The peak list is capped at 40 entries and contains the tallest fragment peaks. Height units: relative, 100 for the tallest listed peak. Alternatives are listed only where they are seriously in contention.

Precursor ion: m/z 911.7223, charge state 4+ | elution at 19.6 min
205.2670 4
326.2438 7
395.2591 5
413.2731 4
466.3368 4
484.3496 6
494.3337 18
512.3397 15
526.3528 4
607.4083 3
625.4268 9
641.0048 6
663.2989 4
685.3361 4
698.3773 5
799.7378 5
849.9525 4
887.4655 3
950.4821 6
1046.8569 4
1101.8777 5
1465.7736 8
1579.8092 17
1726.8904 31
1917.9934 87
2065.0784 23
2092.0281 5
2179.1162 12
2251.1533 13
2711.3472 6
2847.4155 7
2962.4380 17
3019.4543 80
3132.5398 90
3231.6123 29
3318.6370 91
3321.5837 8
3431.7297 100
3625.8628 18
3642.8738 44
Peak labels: 1917.99 y19, 2065.08 y20, 2179.12 y21, 799.74 y23^3, 2847.42 y28, 2962.44 y29, 3019.45 y30, 3132.54 y31, 3231.61 y32, 3318.64 y33, 3431.73 y34, 326.24 b3, 413.27 b4, 512.34 b5, 625.43 b6, 1465.77 b15, 1579.81 b16, 1726.89 b17, 395.26 b4-H2O, 494.33 b5-H2O, 607.41 b6-H2O, 484.35 a5
ID: VLLSVLGN[Deamidated]HQGAGFANFPSQQAASAFAKQLSDAVAK (0.55); VLLSVLGNHQ[Deamidated]GAGFANFPSQQAASAFAKQLSDAVAK (0.25); VLLSVLGNHQGAGFAN[Deamidated]FPSQQAASAFAKQLSDAVAK (0.05)
Localization is not certain.
Measured neutral mass: 3642.860 Da

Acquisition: Enzyme used for proteolysis: trypsin. The peptide ions were fragmented by CID; the mass spectrometer was timsTOF Pro.